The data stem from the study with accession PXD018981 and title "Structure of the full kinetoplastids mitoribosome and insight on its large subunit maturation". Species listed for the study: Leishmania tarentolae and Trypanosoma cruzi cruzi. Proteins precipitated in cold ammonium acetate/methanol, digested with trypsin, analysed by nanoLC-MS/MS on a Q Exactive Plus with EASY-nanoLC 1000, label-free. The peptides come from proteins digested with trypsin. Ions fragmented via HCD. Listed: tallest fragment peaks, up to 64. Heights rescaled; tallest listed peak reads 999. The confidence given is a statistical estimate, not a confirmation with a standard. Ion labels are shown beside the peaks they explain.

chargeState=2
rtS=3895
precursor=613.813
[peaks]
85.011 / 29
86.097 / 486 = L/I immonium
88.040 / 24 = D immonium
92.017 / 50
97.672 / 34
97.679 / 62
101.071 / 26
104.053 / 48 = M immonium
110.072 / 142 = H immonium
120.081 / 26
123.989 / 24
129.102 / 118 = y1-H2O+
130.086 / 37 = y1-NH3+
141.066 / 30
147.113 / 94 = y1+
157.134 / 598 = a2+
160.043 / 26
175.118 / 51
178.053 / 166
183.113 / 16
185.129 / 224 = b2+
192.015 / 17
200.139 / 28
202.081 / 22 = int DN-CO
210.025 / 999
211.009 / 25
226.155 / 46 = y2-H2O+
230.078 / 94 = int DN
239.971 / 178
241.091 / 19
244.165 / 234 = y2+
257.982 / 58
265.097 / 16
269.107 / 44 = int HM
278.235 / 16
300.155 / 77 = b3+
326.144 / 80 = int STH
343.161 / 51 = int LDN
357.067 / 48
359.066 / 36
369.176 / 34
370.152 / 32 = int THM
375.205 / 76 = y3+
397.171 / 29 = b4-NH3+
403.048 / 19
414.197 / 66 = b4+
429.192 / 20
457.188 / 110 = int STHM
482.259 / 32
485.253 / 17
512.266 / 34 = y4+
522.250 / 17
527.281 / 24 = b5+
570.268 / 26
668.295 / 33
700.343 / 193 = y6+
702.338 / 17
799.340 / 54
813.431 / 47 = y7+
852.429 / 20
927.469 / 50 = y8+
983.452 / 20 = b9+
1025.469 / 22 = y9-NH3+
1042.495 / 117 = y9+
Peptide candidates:
1) ALDNISTHMPK (high, 99%)
Modified residues: none
Chemical formula: C52H87N15O17S
Calculated mass: 1225.6125 Da
Share of listed intensity explained: 59%
Cleavages seen: 8 of 10
Source protein: Uncharacterized protein (LtaPh_3431100, A0A640KRZ0)
Location: 550-560
Species: Leishmania tarentolae
Order not fixed by the main ion series: A1-L2, S6-T7